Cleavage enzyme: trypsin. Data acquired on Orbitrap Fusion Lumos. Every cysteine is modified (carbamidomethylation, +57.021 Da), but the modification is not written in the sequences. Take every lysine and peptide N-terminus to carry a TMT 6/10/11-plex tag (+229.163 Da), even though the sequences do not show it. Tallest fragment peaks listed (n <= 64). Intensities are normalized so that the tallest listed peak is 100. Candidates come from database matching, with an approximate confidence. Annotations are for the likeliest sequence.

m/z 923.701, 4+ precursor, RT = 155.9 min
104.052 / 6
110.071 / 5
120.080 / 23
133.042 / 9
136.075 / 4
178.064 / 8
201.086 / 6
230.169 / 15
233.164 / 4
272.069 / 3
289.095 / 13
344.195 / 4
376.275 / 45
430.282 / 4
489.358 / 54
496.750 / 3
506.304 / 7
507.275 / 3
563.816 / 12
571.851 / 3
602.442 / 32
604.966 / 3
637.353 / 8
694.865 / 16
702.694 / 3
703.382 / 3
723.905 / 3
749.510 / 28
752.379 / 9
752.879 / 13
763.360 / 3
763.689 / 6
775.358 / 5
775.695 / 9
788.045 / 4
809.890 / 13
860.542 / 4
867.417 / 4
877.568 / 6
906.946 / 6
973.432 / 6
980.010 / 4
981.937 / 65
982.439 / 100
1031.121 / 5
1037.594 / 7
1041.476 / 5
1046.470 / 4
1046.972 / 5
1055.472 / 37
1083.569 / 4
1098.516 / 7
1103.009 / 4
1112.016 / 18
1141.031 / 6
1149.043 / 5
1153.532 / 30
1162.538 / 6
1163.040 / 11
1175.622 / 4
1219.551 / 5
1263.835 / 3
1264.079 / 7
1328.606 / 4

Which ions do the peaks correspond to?
* 376.275 = y1
* 489.358 = y2
* 602.442 = y3
* 749.510 = y4
* 877.568 = y5
* 1037.594 = y6
* 507.275 = b2
* 506.304 = b4^2+
* 563.816 = b5^2+
* 637.353 = b6^2+
* 694.865 = b7^2+
* 752.379 = b8^2+
* 809.890 = b9^2+
* 981.937 = b12^2+
* 1055.472 = b13^2+
* 1112.016 = b14^2+
* 1162.538 = b15^2+
* 860.542 = y5-NH3
* 973.432 = b12-NH3^2+
* 1046.470 = b13-H2O^2+
* 1103.009 = b14-H2O^2+
* 1153.532 = b15-H2O^2+
* 1219.551 = b16-NH3^2+
* 201.086 = internal-AE
* 289.095 = internal-CQ
* 104.052 = imm. M
* 120.080 = imm. F
* 133.042 = imm. C(cam)
* 136.075 = imm. Y
* 230.169 = cleaved tag
* 752.879 = b8^2+ isotope
* 982.439 = b12^2+ isotope
* 1046.972 = b13-H2O^2+ isotope
* 1163.040 = b15^2+ isotope

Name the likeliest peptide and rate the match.
YNFKDFDDDNDDFLTMAECQFIIK - high

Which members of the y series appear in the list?
y1, y2, y3, y4, y5 and y6.

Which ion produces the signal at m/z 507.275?
m/z 507.275: b2, the first 2 residues (YN), charge 1+.

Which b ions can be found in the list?
b2, b4, b5, b6, b7, b8, b9, b12, b13, b14 and b15.